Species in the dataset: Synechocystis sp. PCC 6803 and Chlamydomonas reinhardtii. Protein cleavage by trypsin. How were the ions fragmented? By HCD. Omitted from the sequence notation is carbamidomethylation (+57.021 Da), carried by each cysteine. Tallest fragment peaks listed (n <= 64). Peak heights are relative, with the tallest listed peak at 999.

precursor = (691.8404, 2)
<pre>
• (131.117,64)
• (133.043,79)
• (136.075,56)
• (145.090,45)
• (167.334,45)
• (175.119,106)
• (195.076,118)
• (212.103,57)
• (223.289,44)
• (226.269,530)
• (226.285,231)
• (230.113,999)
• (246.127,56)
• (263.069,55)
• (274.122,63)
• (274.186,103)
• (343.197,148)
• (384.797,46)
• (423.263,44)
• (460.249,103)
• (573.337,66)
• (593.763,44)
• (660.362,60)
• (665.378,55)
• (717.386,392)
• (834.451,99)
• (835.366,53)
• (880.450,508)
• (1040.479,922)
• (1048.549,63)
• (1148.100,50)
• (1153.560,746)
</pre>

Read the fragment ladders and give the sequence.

For precursor m/z 691.8404 and charge 2+: neutral mass 1381.666 Da.

y series, reading in from the C-terminus, initial value water plus a proton (19.018):
y1 175.119: +156.101 = R
y2 274.186: +99.067 = V
y? 460.249: +186.063 = a gap that may be W, or A + D, or E + G (this step gives no order)
y? 573.337: +113.088 = L/I
y? 660.362: +87.025 = S
y? 717.386: +57.024 = G
y? 880.450: +163.064 = Y
y? 1040.479: +160.029 = C(+57.02)
y? 1153.560: +113.081 = L/I
Whole peptide (MH+) minus the last y ion: 229.11 = a gap that may be Q + T (this step gives no order)

Starting from a proton (1.007), the b series reads from the N-terminus:
b2 230.113: +229.106 = a gap that may be Q + T (this step gives no order)
b3 343.197: +113.084 = L/I

Sequence with mass gaps: <229.106>LCYGSL<186.063>VR. Each L may be isoleucine.

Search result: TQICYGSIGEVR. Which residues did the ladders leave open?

TQ weighs 229.106, for the gap of 229.106.
GE weighs 186.064, for the gap of 186.063.
Total: 1381.666 Da calculated, 1381.666 Da from the precursor.

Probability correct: 99%
Ion assignments: 133.043 -> immonium C(cam) | 136.075 -> immonium Y | 175.119 -> y1 | 212.103 -> b2-H2O | 230.113 -> b2 | 246.127 -> int. IC-CO | 274.122 -> int. IC | 274.186 -> y2 | 343.197 -> b3 | 460.249 -> y4 | 573.337 -> y5 | 660.362 -> y6 | 717.386 -> y7 | 880.450 -> y8 | 1040.479 -> y9 | 1153.560 -> y10